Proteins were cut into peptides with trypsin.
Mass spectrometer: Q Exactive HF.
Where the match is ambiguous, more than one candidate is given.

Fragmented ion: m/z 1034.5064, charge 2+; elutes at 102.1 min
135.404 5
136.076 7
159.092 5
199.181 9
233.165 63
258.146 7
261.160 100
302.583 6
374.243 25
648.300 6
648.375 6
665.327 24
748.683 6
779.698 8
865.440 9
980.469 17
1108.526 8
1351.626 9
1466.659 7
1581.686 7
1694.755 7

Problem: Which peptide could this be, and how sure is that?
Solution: FLIIDDGWQDTVNEFQK, probability 99%

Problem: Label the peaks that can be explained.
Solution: Imm-W (159.092), a2 (233.165), y2-NH3 (258.146), b2 (261.160), b3 (374.243), y5-NH3 (648.300), y5 (665.327), y7 (865.440), y8 (980.469), y9 (1108.526), y11 (1351.626), y12 (1466.659), y13 (1581.686), y14 (1694.755)

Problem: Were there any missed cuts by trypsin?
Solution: No site was missed.

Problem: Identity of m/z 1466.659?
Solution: Peak at m/z 1466.659, assigned y12: the last 12 residues (DGWQDTVNEFQK), charge 1+.

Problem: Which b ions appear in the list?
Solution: b2 and b3.